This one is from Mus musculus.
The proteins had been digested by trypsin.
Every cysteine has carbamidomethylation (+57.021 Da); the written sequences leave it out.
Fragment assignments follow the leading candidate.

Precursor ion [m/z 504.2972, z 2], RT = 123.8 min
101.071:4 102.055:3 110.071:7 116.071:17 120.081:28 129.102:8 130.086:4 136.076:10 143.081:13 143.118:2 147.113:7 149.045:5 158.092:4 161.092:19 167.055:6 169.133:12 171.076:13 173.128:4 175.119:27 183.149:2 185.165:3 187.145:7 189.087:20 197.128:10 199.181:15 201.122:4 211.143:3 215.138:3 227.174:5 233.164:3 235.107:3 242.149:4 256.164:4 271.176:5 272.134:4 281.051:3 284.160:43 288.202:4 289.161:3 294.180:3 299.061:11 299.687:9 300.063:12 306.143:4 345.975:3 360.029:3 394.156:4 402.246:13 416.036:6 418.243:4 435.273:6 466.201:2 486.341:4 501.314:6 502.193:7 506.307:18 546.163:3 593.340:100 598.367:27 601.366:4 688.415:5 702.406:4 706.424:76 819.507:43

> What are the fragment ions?
175.12 -> y1 +R; 288.20 -> y2 +L; 435.27 -> y3 +F; 506.31 -> y4 +A; 593.34 -> y5 +S; 706.42 -> y6 +L; 819.51 -> y7 +L; 189.09 -> b2 +ST; 158.09 -> y1-NH3; 271.18 -> y2-NH3; 418.24 -> y3-NH3; 688.42 -> y6-H2O; 171.08 -> b2-H2O; 284.16 -> b3-H2O; 161.09 -> a2; 173.13 -> internal LS-CO; 187.15 -> internal TL-CO; 197.13 -> internal TL-H2O; 199.18 -> internal LL-CO; 201.12 -> internal LS; 215.14 -> internal TL; 227.17 -> internal LL; 306.14 -> internal SAF; 120.08 -> Imm-F

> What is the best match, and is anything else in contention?
STLLSAFLR
How sure: 0.99

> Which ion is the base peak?
m/z 593.340 is assigned as y5, that is, the last 5 residues (SAFLR), charge 1+.

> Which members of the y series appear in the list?
y1, y2, y3, y4, y5, y6 and y7.

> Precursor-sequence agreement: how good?
The theoretical m/z is 504.2978, which gives an error of -1.3 ppm.

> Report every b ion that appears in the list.
b2.